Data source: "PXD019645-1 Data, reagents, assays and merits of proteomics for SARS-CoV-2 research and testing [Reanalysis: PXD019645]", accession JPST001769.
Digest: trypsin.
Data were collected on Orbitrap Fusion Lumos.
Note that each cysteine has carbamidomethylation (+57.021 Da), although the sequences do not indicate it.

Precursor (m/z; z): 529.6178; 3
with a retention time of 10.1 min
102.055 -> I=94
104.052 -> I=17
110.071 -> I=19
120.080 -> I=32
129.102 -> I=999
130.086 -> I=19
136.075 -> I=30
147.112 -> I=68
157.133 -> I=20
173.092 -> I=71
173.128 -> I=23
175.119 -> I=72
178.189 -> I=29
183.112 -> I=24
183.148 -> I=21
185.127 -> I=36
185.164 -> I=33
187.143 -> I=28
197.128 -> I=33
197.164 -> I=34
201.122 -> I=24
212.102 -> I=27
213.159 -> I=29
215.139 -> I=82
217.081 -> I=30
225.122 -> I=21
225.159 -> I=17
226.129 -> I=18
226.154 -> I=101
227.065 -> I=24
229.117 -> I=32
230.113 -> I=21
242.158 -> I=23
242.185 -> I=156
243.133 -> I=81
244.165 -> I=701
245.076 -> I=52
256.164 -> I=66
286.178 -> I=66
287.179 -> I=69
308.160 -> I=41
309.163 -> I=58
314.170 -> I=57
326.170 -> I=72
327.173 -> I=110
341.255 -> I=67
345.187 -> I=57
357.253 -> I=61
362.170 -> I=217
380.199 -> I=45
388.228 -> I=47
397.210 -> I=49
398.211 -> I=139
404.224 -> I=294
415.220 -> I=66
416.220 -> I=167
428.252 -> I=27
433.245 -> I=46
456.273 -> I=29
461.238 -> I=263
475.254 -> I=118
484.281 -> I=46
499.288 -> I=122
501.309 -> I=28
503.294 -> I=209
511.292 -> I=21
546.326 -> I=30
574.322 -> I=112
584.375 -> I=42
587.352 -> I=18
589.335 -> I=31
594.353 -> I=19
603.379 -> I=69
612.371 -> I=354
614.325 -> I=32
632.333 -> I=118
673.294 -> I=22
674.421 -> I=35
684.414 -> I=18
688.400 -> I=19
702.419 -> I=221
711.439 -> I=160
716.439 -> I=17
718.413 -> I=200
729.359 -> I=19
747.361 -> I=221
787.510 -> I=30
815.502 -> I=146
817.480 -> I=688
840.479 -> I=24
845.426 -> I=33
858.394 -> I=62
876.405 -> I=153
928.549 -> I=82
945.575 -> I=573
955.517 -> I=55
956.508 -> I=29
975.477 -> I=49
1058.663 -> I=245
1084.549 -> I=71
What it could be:
#1 KGLEAIVEDEVTQR: very strong
Molecular formula: C67H115N19O25
Theoretical neutral mass: 1585.8312 Da
Cleavages seen: 9 of 13
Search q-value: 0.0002
Residues whose order the peaks leave open: K1-E4, T12-Q13
Peak assignments:
mz,ion
612.371,b6
404.224,y3
747.361,y6
503.294,y4
711.439,b7
876.405,y7
499.288,b5
632.333,y5
102.055,immonium E
175.119,y1
1084.549,b10
858.394,y7-H2O
314.170,internal LEA
955.517,b9
975.477,y8
584.375,a6
308.160,y5-NH3^2
614.325,y5-H2O
428.252,b4
840.479,b8
729.359,y6-H2O